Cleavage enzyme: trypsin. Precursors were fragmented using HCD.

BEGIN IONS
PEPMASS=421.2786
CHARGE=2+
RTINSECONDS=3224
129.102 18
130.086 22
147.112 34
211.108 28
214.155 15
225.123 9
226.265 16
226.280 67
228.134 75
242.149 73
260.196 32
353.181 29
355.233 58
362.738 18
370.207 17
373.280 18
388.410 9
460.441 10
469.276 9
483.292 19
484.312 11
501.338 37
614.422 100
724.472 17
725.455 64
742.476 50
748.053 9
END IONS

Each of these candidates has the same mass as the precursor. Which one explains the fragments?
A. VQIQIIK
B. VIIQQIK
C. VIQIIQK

(A)

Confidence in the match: high
Peak assignments: 129.102 is y1-H2O, 130.086 is y1-NH3, 147.112 is y1, 211.108 is b2-NH3, 214.155 is internal QI-CO, 228.134 is b2, 242.149 is internal QI, 260.196 is y2, 355.233 is internal IQI, 370.207 is internal QIQ, 373.280 is y3, 469.276 is b4, 483.292 is internal QIQI, 484.312 is y4-NH3, 501.338 is y4, 614.422 is y5, 725.455 is y6-NH3, 742.476 is y6